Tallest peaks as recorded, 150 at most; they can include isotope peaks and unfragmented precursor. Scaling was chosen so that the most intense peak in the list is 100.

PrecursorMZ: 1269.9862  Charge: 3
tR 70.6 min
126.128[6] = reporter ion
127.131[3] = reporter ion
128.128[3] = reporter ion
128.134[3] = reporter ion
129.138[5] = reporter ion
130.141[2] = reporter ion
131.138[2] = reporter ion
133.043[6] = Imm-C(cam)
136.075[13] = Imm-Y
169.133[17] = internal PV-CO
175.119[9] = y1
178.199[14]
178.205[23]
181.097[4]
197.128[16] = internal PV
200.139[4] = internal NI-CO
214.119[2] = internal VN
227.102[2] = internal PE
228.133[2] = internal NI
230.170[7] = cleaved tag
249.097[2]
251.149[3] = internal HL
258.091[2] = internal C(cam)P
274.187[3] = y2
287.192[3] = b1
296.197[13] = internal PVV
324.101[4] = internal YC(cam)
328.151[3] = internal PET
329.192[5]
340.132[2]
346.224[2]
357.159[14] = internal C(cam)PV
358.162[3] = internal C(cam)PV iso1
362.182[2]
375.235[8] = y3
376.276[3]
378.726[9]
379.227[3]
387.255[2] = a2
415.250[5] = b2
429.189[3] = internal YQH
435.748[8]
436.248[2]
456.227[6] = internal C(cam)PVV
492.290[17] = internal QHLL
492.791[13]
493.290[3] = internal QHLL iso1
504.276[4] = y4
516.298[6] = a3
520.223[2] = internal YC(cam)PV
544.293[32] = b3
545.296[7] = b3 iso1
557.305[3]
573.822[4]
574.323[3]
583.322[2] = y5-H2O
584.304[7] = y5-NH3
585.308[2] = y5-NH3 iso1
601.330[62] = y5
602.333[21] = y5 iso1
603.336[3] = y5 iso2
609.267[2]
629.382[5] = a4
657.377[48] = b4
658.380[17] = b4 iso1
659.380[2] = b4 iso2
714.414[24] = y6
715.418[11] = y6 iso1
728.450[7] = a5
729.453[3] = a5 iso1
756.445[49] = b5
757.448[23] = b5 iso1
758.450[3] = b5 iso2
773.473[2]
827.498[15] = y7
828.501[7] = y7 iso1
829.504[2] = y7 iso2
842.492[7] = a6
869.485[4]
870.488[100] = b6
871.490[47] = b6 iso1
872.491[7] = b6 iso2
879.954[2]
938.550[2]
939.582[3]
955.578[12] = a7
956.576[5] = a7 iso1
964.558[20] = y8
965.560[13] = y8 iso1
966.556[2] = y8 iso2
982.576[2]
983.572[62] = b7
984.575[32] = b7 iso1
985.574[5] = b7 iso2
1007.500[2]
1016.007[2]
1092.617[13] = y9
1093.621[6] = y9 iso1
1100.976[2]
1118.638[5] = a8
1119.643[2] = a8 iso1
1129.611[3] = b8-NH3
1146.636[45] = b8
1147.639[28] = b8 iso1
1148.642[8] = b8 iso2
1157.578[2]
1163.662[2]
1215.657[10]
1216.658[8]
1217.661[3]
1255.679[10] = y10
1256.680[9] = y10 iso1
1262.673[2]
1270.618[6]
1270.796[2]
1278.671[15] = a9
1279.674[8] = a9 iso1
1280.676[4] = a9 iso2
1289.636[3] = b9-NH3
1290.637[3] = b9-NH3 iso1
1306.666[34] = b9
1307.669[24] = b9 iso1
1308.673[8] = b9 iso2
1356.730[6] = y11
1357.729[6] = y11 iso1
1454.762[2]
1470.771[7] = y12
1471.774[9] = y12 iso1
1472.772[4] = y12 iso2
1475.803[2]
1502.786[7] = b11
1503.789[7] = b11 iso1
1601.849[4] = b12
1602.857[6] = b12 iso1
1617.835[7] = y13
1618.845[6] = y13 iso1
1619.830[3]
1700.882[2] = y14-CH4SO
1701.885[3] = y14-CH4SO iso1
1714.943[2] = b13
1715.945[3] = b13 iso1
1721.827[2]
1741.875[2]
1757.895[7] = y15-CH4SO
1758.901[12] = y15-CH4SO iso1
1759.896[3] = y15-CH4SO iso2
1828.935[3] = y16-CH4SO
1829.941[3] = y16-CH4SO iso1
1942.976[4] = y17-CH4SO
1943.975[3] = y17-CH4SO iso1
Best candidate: (tmt)-GQELVNIYC(cam)PVVISNAGM(ox)FNTYQHLLPETVR, confident, 99%
Modifications: a TMT 6/10/11-plex tag on the N-terminus, carbamidomethylation on C9 and oxidation on M18 | Calculated mass: 3806.9327 Da | Bonds covered: 25 of 30 | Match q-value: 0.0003 | Source protein: All-trans-retinol 13,14-reductase (Retsat, Q64FW2) | Residues: 338-368 | Stretches of unproven order: P10-V11, S14-M18

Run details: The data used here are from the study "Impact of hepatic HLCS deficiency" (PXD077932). Source species: Mus musculus. Digestion enzyme: trypsin. MS2 spectra: HCD, acquired on Orbitrap Fusion Lumos.